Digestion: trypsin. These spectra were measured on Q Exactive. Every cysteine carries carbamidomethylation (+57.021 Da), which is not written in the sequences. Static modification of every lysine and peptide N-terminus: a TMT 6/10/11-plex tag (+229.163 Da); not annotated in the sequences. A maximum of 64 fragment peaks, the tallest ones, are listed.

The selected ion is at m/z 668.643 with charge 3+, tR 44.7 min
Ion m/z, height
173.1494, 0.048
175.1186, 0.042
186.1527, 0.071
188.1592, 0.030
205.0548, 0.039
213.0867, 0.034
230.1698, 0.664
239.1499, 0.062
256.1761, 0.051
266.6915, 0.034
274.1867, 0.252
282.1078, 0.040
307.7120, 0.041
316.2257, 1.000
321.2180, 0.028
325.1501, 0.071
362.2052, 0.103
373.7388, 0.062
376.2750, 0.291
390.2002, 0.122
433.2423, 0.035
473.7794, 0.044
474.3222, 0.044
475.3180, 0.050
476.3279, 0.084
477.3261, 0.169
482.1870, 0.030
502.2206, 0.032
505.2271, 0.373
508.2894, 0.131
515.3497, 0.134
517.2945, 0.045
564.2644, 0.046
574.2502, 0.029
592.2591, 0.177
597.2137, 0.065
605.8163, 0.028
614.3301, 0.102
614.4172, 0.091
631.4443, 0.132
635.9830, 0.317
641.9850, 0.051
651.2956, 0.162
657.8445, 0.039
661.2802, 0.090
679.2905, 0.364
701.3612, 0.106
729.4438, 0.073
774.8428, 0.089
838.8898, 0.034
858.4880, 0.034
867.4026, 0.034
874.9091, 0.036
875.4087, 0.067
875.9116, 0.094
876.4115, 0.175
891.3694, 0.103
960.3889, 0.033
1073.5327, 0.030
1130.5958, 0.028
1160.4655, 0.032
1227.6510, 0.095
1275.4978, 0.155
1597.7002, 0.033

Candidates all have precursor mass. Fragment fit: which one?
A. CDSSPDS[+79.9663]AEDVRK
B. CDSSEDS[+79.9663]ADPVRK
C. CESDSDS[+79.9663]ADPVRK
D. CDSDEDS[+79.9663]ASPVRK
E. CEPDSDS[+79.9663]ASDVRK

Option: A; peptide: CDSSPDS[+79.9663]AEDVRK. Ion types: b and y; matched: 11 for A, 8 for B, 5 for C, 7 for D and 6 for E.

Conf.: almost certain, 99%
Explained peaks: {"y1": 376.2750, "y2^2+": 266.6915, "y3": 631.4443, "y3^2+": 316.2257, "y4^2+": 373.7388, "y6^2+": 473.7794, "b1": 390.2002, "b2": 505.2271, "b3": 592.2591, "b4": 679.2905, "b6": 891.3694, "y2-NH3": 515.3497, "y3-NH3": 614.4172, "y3-NH3^2+": 307.7120, "y4-NH3": 729.4438, "y5-NH3": 858.4880, "y7-H3PO4^2+": 508.2894, "y8-H3PO4": 1130.5958, "y9-H3PO4": 1227.6510, "y9-H3PO4^2+": 614.3301, "y10-H3PO4^2+": 657.8445, "y11-H3PO4^2+": 701.3612, "y12-NH3": 1597.7002, "b3-H2O": 574.2502, "b4-H2O": 661.2802, "b7-H3PO4": 960.3889, "b9-H3PO4": 1160.4655, "b10-H3PO4": 1275.4978, "a1": 362.2052, "a3": 564.2644, "a4": 651.2956, "parent-H3PO4^3+": 635.9830, "int(PD)": 213.0867, "int(VR)": 256.1761, "whole tag": 230.1698}